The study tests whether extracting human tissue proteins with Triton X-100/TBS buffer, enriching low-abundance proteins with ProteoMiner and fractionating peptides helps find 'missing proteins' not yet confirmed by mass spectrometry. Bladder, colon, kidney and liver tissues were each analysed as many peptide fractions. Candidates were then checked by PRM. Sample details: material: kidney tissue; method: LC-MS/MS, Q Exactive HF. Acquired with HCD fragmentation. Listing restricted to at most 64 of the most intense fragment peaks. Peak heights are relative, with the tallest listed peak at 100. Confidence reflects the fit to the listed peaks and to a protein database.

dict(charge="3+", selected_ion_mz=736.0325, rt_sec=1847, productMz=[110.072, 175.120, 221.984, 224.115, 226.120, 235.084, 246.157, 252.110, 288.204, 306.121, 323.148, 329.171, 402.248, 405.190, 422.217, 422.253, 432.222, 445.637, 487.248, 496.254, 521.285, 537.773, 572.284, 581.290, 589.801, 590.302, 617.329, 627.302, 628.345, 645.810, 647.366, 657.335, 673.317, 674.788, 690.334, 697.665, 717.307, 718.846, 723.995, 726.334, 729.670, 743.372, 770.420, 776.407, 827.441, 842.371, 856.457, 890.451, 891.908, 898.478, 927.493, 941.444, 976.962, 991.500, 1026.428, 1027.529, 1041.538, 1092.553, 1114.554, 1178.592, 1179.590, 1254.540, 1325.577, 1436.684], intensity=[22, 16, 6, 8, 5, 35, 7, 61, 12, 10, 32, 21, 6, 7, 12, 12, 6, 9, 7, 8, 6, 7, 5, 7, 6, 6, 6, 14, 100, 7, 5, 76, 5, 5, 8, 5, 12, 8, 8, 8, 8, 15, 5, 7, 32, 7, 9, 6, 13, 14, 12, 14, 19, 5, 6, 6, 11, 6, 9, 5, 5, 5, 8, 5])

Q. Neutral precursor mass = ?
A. The calculation (m/z − 1.00728) × 3 returns 2205.076 Da.

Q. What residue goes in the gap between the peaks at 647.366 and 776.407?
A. Subtraction gives 129.041, which matches the residue mass of glutamate (E) (129.043).

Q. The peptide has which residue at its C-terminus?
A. Arginine, i.e. R.

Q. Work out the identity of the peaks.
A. [(175.120, "y1 +R"), (246.157, "y2 +A"), (432.222, "y4 +GE"), (657.335, "y6 +PQ"), (329.171, "y6^2+"), (770.420, "y7 +L"), (827.441, "y8 +G"), (898.478, "y9 +A"), (1027.529, "y10 +E"), (1114.554, "y11 +S"), (422.253, "b4"), (647.366, "b6 +PQ"), (776.407, "b7 +E"), (890.451, "b8 +N"), (991.500, "b9 +T"), (496.254, "b9^2+"), (1092.553, "b10 +T"), (1179.590, "b11 +S"), (690.334, "b13^2+ +EA"), (1436.684, "b14 +G"), (718.846, "b14^2+"), (487.248, "b9-18^2+"), (537.773, "b10-18^2+"), (581.290, "b11-18^2+"), (645.810, "b12-18^2+")]

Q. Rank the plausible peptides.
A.
  RPPAPQENTTSEAGLPQGEAR (secure)